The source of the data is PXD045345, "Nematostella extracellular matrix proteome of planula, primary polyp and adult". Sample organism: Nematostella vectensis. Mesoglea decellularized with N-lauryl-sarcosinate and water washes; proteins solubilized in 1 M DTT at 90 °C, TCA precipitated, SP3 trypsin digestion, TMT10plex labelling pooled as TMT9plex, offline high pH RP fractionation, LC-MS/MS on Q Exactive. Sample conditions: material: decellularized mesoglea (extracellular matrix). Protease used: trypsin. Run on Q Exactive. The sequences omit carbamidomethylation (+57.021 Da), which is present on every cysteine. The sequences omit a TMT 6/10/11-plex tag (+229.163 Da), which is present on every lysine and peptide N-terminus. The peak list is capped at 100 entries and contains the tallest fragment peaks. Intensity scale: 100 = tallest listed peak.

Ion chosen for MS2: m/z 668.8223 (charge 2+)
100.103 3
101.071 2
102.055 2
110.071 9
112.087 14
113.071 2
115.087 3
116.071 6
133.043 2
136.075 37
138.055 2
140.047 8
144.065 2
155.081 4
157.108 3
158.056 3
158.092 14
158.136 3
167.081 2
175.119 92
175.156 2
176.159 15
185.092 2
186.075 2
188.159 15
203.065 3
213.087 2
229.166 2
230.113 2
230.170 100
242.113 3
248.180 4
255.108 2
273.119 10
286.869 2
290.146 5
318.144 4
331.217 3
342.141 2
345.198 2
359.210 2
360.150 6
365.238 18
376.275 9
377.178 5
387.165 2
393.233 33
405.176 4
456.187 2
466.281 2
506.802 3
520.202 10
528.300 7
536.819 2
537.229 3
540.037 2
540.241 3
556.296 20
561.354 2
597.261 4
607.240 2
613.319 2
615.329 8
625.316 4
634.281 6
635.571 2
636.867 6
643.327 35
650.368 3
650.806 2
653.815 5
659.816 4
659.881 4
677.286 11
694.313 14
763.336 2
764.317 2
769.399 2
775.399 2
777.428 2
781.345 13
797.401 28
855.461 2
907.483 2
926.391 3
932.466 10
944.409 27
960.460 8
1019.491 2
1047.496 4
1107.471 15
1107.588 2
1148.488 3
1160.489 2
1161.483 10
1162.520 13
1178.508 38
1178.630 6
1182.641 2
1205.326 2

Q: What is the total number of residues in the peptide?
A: It contains 9 residues.

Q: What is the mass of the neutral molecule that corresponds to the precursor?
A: 1335.630 Da, from (m/z − 1.00728) × 2.

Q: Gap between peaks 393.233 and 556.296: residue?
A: The gap comes to 163.063. The residue that fits is tyrosine (Y), residue mass 163.063.

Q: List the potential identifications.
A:
#1 YYSPGYSDR [very strong, 99%]

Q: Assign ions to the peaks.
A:
ion	m/z
Imm-R-17	112.087
Imm-Y	136.075
int(PG)	155.081
y1-18	157.108
y1-17	158.092
int(SP-18)	167.081
y1	175.119
int(SP)	185.092
int(SD)	203.065
tag ion	230.170
int(SPG)	242.113
y2-17	273.119
y2	290.146
int(PGY)	318.144
y3-17	360.150
a1	365.238
y3	377.178
b1	393.233
int(YSPG)	405.176
int(PGYSD)	520.202
a2	528.300
y4	540.241
b2	556.296
y5	597.261
a3	615.329
b3-18	625.316
b3	643.327
p-18^2	659.816
y6-17	677.286
y6	694.313
y7-18	763.336
y7-17	764.317
y7	781.345
b5	797.401
y8-18	926.391
a6	932.466
y8	944.409
b6	960.460
b7	1047.496
b8	1162.520

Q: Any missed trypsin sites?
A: None present.

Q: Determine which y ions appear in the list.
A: y1, y2, y3, y4, y5, y6, y7 and y8.

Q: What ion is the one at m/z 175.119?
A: m/z 175.119: y1, the last residue (R), charge 1+.